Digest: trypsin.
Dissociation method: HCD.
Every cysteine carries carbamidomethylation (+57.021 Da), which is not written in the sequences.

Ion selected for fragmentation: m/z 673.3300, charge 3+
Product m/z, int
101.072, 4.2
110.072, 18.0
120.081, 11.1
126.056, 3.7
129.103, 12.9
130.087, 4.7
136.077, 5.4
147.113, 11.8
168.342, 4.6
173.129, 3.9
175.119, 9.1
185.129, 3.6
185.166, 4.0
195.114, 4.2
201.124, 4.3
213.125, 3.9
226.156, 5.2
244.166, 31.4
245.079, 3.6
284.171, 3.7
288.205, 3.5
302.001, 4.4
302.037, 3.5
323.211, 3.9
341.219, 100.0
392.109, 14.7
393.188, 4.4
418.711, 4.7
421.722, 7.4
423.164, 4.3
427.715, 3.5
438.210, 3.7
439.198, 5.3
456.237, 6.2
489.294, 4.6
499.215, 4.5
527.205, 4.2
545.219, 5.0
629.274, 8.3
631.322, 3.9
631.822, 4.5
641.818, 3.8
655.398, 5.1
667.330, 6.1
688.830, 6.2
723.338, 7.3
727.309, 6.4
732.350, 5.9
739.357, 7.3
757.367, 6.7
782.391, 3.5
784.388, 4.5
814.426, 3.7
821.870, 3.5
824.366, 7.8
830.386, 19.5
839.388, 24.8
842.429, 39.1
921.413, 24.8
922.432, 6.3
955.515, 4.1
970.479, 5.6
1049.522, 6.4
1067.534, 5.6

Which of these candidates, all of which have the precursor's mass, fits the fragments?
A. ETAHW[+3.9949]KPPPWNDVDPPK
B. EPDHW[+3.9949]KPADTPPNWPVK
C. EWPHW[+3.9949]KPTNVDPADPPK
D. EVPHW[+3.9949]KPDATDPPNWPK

Candidate A: ETAHW[+3.9949]KPPPWNDVDPPK. The b and y ions that match come to 14 for A, 1 for B, 6 for C and 2 for D.

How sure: strong
Peaks accounted for:
- y3, 341.219
- y2, 244.166
- b14²⁺, 839.388
- b14-H2O²⁺, 830.386
- imm. H, 110.072
- y1-H2O, 129.103
- y1, 147.113
- b5, 629.274
- b12-H2O²⁺, 723.338
- b6-H2O, 739.357
- b6, 757.367
- int. PWNDVD, 727.309
- y9-H2O, 1049.522
- y4, 456.237
- prec-H2O³⁺, 667.330
- b12²⁺, 732.350
- y9, 1067.534
- y8, 970.479
- b4, 439.198
- y2-H2O, 226.156
- b7-H2O²⁺, 418.711
- y1-NH3, 130.087
- y7, 784.388
- y11²⁺ M+1, 631.822
- int. PP, 195.114
- y11²⁺, 631.322
- y3-H2O, 323.211
- b7²⁺, 427.715